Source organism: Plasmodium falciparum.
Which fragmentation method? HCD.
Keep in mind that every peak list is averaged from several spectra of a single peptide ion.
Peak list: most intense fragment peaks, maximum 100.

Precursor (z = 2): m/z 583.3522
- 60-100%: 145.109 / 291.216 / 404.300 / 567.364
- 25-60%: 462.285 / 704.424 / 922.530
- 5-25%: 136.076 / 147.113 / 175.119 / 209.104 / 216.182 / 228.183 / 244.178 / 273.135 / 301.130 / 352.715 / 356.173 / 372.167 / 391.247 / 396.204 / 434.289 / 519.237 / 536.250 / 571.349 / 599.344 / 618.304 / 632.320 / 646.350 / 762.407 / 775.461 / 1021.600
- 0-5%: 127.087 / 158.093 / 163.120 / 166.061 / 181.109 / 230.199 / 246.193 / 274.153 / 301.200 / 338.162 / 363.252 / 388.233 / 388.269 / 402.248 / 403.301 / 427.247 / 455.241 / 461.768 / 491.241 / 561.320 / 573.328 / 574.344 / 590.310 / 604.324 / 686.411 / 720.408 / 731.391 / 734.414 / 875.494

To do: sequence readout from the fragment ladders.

The uncharged mass of the precursor at m/z 583.3522 (2+) is 1164.690 Da.

Starting from water plus a proton (19.018), the y series reads from the C-terminus:
y1 291.216: +272.198 = K(+144.10)
y2 404.300: +113.084 = L/I
y3 567.364: +163.064 = Y
y4 704.424: +137.060 = H
y5 775.461: +71.037 = A
y6 922.530: +147.069 = F
Intact peptide (MH+) less the final y ion: 243.17 = V with the terminal +144.10

b series read N-terminus first; origin at a proton (1.007):
b1 244.178: +243.171 = V with the terminal +144.10
b2 391.247: +147.069 = F
b3 462.285: +71.038 = A
b4 599.344: +137.059 = H
b5 762.407: +163.063 = Y
b6 875.494: +113.087 = L/I
Last b ion to MH+ minus water: 272.19 = K(+144.10)

The peptide [+144.1021]-VFAHYLK[+144.1021] is the match, with a theoretical mass of 1164.690 Da. Telling L from I takes more than these masses.

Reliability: 99%
Labelled peaks:
136.076 Imm-Y
145.109 tag ion
181.109 AH-28 internal
209.104 AH internal
216.182 a1
244.178 b1
273.135 HY-28 internal
291.216 y1
301.130 HY internal
352.715 y4(2+)
356.173 FAH internal
363.252 a2
372.167 AHY internal
388.233 y5(2+)
391.247 b2
404.300 y2
434.289 a3
461.768 y6(2+)
462.285 b3
519.237 FAHY internal
567.364 y3
571.349 a4
574.344 prec-18(2+)
599.344 b4
686.411 y4-18
704.424 y4
734.414 a5
762.407 b5
775.461 y5
875.494 b6
922.530 y6